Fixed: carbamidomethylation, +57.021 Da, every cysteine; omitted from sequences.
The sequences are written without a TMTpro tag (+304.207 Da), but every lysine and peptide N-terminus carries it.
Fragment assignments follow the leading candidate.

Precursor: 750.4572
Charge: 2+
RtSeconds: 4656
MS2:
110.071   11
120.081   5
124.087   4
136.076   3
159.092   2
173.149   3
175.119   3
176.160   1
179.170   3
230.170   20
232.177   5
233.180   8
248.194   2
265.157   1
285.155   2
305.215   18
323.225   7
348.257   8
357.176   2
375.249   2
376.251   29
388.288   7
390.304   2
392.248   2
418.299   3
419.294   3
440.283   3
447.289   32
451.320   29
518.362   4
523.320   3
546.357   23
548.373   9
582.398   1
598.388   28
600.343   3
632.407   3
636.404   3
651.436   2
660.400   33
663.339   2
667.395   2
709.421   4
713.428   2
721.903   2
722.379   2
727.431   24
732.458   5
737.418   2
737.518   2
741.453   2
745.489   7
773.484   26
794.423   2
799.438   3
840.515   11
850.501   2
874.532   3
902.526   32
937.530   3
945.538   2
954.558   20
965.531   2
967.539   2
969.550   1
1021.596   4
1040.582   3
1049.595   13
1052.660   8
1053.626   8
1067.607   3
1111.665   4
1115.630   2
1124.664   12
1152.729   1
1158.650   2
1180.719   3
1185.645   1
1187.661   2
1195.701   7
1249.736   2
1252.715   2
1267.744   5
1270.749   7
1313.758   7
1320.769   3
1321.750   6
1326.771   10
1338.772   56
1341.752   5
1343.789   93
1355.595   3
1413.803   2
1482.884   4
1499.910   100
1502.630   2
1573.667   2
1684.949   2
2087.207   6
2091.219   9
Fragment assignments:
* 1499.910 = parent
* 660.400 = b4
* 902.526 = b6
* 447.289 = b2
* 376.251 = b1
* 451.320 = y1
* 598.388 = y2
* 773.484 = b5
* 727.431 = y3
* 546.357 = b3
* 954.558 = y5
* 305.215 = whole tag
* 1049.595 = b7
* 1124.664 = y7
* 840.515 = y4
* 1053.626 = y6
* 348.257 = a1
* 745.489 = a5
* 120.081 = imm F
* 518.362 = a3
* 709.421 = y3-H2O
* 1021.596 = a7
* 419.294 = a2
* 874.532 = a6
* 937.530 = y5-NH3
* 632.407 = a4
* 741.453 = parent-H2O++
* 285.155 = internal-AVN
* 357.176 = internal-NIE
Best candidate: AAVNIEFK 99%
Modified residues: only the fixed ones | Chemical formula: C57[13C]14H116N12[15N]4O18 | Theoretical neutral mass: 1498.9005 Da | Intensity explained: 55% | Bonds covered: 7 of 7 | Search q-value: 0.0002 | Source protein: ATP binding cassette subfamily G member 1 (Abcg1, A0A0G2K987) | Location: 156-163 | Observed mass: 1498.900 Da | Residues the ladder does not order: none

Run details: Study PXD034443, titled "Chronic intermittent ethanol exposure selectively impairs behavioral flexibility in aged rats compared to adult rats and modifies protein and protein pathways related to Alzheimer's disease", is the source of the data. The sample originates from Rattus norvegicus. Sample conditions: material: hippocampus; time: young adult (8 weeks old at start); tmt mix: ethanol gavage and water gavage rats; fraction: 8. Digestion enzyme: trypsin. Note that the instrument was Q Exactive HF.